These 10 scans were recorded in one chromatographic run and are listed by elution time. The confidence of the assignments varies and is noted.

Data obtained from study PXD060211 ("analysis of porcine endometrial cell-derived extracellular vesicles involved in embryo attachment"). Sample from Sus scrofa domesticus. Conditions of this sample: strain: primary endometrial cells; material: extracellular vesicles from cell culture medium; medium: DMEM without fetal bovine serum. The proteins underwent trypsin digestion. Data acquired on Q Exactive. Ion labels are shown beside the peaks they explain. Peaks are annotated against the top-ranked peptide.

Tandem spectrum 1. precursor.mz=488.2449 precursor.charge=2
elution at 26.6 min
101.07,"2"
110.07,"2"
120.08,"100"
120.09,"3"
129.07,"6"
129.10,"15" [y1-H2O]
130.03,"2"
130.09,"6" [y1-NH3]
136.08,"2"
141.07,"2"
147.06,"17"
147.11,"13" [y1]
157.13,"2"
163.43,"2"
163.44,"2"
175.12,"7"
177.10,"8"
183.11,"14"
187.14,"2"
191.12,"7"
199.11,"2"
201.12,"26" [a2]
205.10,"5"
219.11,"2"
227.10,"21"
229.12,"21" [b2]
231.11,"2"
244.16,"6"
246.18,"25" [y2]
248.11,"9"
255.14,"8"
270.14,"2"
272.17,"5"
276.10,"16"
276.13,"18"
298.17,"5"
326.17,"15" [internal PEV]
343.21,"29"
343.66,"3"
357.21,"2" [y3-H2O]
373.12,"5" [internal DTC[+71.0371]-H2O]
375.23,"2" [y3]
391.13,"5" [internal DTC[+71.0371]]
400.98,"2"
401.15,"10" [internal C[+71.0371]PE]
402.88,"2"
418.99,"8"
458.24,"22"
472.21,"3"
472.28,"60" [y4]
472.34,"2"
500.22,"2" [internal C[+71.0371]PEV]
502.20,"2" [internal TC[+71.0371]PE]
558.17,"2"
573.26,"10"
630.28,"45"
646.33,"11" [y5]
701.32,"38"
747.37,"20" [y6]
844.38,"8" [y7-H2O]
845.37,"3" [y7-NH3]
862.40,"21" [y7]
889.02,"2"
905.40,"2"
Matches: {"LDTC[+71.0371]PEVK": "90%"}

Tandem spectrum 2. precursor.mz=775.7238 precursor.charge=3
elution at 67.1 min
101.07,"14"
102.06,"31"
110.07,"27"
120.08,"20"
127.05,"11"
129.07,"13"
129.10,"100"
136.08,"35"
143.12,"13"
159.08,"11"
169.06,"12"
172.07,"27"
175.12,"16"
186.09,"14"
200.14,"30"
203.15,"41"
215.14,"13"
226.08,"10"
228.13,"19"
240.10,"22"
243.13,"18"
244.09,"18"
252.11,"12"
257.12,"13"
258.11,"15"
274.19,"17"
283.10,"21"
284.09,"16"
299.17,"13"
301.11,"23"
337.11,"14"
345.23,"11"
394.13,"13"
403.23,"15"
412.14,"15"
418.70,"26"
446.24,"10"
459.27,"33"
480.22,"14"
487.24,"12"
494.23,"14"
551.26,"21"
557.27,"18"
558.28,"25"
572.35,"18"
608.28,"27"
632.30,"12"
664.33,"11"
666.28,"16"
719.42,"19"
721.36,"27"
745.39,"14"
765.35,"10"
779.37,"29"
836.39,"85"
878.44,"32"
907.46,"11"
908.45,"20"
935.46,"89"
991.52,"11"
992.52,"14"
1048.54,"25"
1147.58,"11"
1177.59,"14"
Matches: unidentified

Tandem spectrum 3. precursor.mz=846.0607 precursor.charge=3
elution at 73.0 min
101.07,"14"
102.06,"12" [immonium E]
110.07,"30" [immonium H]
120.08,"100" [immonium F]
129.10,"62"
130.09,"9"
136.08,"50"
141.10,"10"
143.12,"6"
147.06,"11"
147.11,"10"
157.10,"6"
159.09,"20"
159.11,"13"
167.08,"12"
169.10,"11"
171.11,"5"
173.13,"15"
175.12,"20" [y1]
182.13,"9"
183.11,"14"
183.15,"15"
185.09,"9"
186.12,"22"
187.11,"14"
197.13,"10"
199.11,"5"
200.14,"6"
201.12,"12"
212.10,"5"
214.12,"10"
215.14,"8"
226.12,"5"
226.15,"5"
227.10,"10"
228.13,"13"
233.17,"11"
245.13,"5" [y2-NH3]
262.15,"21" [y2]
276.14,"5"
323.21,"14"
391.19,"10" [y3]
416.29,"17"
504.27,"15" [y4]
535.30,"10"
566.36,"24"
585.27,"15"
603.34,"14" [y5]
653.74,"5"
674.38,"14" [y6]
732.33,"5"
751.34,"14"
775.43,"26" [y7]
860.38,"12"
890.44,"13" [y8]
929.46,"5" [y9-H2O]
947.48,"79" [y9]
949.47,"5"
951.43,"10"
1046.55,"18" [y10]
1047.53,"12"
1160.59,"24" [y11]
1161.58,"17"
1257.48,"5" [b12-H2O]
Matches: {"GSGFFM[Oxidation]HFSSSSVNVGDTAVLESR picked at isotope +2": "85%", "anything else": "15%"}

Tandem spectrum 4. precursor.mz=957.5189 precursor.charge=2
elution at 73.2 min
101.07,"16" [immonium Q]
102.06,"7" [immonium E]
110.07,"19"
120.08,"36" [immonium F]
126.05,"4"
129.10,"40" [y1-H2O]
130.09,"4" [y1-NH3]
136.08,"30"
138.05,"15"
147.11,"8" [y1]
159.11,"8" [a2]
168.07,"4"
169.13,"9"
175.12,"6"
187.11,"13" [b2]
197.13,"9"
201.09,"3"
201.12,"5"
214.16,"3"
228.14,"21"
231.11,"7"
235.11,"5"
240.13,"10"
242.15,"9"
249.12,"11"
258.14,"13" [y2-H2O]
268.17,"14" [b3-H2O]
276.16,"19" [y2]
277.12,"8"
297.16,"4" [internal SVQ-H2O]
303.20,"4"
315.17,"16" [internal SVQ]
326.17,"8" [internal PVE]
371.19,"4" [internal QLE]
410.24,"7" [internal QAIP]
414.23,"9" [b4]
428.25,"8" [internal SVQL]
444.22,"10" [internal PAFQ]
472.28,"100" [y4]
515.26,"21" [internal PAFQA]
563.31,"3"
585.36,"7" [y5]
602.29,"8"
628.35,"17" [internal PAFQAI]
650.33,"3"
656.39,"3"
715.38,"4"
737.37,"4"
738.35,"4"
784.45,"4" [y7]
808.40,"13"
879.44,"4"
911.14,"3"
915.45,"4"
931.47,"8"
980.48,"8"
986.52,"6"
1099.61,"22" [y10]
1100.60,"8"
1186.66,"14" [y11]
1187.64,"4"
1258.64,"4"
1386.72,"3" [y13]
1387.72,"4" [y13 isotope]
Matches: {"VSVQLEASPAFQAIPVEK picked at isotope +1": "80%", "anything else": "20%"}

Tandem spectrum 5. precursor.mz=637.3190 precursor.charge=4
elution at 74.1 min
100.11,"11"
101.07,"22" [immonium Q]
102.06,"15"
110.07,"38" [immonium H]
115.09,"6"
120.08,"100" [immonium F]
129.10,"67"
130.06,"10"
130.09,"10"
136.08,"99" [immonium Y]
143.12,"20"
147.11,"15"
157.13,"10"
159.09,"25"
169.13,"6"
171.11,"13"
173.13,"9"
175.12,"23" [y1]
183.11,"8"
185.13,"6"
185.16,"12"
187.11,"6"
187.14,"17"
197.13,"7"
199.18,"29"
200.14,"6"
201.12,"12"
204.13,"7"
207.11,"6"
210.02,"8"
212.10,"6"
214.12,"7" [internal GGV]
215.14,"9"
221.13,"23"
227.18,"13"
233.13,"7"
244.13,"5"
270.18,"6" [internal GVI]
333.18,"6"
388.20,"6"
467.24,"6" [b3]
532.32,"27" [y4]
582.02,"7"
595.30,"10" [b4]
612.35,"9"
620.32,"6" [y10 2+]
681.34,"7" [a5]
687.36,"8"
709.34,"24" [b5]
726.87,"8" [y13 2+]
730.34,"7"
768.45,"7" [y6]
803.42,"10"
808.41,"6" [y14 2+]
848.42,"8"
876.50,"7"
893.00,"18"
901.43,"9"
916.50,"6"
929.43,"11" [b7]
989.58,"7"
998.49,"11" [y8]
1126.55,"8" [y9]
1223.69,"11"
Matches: {"RYFQNYGYGGVIQDDHVPFLR picked at isotope +2": "99%"}

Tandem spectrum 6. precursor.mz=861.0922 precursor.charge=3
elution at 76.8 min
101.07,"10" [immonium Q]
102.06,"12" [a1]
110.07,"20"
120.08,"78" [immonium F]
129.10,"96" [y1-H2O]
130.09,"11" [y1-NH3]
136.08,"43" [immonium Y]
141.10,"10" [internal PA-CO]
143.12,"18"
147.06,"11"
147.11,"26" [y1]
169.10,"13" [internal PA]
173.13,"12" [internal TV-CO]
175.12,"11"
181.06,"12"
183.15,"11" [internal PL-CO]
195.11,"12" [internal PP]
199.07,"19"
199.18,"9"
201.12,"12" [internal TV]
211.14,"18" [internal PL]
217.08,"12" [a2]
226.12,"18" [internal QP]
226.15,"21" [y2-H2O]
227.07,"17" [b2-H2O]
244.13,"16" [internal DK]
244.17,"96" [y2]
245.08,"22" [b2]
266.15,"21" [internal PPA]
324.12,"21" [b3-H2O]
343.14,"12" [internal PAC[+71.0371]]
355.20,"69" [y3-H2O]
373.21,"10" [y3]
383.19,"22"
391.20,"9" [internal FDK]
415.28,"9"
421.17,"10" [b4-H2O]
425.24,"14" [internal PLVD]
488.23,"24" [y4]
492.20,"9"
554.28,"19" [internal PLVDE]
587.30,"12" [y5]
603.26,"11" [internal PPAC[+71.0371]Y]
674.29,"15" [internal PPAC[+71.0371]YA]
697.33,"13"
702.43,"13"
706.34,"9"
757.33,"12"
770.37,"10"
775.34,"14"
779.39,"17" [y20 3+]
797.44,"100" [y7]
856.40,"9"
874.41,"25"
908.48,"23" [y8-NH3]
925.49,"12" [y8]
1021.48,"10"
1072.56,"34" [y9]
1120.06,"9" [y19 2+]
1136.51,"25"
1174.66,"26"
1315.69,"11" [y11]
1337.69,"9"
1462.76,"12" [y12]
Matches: {"EDPPAC[+71.0371]YATVFDKFQPLVDEPK picked at isotope +1": "90%"}

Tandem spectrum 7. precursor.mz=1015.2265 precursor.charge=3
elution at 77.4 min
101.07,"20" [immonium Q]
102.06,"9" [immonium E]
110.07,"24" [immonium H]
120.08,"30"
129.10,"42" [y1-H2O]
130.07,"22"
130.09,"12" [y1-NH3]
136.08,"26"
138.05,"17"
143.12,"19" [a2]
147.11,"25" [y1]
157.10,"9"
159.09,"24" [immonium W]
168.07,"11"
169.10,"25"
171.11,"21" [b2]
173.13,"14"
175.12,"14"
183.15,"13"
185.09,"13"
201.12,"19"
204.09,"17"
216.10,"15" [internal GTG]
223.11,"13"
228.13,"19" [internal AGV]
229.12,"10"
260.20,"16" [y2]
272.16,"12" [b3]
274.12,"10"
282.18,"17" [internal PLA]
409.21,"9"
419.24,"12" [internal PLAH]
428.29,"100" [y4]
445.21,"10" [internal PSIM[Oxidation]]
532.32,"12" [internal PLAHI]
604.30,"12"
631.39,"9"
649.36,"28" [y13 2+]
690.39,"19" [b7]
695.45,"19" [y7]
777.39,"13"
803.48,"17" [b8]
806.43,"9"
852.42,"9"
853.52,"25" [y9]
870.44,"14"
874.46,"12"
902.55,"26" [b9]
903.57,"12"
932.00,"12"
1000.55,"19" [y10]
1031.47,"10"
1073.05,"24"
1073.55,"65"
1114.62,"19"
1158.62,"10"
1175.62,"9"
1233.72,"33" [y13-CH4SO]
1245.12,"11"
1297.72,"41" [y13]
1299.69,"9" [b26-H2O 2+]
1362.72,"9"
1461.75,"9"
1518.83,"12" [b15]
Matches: {"GLTPLAHIVSWSQAGVEPSIM[Oxidation]GTGPIPAIK": "90%"}

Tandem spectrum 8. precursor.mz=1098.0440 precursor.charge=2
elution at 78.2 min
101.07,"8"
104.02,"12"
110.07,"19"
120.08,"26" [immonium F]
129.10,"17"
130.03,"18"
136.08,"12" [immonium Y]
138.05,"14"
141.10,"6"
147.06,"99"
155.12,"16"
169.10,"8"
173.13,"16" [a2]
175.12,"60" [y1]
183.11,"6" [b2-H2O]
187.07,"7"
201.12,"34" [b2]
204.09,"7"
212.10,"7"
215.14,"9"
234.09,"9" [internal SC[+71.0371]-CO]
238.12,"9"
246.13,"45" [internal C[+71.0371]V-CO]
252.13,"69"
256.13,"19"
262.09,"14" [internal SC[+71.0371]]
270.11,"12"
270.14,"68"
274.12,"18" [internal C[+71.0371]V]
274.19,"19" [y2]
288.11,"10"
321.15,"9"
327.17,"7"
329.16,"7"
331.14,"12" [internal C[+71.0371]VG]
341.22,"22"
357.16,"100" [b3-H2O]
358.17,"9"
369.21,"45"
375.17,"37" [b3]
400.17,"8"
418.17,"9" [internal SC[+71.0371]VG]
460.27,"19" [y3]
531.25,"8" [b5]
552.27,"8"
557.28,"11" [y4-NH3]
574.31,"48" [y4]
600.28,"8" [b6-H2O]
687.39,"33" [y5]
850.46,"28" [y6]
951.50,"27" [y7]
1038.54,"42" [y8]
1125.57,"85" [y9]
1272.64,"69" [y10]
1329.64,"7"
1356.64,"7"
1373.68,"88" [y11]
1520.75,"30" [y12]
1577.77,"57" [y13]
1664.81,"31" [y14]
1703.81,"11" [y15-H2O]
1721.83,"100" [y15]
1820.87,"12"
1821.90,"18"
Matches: {"LSC[+71.0371]VGSGFTFSSTYINWVR": "90%"}

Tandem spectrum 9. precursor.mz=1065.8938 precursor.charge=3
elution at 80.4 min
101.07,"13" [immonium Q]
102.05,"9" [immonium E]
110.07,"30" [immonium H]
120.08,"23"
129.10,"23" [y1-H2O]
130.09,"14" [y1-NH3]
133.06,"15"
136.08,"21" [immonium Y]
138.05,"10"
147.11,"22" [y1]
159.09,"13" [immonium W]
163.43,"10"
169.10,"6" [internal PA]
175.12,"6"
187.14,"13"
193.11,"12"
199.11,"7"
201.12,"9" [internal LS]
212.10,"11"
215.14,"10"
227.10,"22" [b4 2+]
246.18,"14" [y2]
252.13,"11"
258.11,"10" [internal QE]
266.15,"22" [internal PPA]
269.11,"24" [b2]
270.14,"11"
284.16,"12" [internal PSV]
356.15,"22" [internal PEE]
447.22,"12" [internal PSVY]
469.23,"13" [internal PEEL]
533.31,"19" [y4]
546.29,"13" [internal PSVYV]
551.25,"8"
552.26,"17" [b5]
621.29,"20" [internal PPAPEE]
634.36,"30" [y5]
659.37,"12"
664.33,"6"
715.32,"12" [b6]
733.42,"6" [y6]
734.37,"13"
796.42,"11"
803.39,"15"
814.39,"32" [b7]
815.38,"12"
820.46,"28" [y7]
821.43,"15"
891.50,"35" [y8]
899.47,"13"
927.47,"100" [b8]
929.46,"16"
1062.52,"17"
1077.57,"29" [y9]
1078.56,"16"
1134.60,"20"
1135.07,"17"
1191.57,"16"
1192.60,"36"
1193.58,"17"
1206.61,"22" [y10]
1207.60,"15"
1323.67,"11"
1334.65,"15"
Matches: {"HMPSVYVLPPAPEELSLQEWASVTC[+71.0371]LVK picked at isotope +1": "85%", "anything else": "15%"}

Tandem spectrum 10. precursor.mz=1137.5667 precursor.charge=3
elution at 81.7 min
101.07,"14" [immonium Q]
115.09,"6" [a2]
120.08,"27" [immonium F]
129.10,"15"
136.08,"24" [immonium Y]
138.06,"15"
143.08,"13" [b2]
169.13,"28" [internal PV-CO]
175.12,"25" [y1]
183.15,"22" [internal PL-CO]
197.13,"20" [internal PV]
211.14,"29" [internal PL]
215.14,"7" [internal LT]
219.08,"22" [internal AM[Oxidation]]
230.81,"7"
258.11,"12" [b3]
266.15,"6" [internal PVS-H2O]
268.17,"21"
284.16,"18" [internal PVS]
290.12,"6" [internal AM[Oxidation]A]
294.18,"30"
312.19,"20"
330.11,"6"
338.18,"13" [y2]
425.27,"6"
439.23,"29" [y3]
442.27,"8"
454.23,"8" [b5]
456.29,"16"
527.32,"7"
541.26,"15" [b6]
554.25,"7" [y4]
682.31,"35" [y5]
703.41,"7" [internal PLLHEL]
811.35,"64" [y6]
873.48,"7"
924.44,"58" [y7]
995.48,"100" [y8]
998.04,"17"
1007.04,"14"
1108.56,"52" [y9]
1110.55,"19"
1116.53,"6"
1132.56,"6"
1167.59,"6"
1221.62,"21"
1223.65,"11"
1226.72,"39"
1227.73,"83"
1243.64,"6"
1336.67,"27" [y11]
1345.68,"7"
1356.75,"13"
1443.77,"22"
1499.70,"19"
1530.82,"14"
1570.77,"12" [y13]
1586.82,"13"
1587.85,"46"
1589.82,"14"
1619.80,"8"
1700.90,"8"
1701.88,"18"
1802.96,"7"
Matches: {"AADPVSPLLHELTFQAM[Oxidation]AYDLLAIEQDTYR picked at isotope +3": "85%", "AADPVSPLLHELTFQ[Deamidated]AM[Oxidation]AYDLLAIEQDTYR picked at isotope +2": "10%"}
The extra dalton could be deamidation or an isotope peak.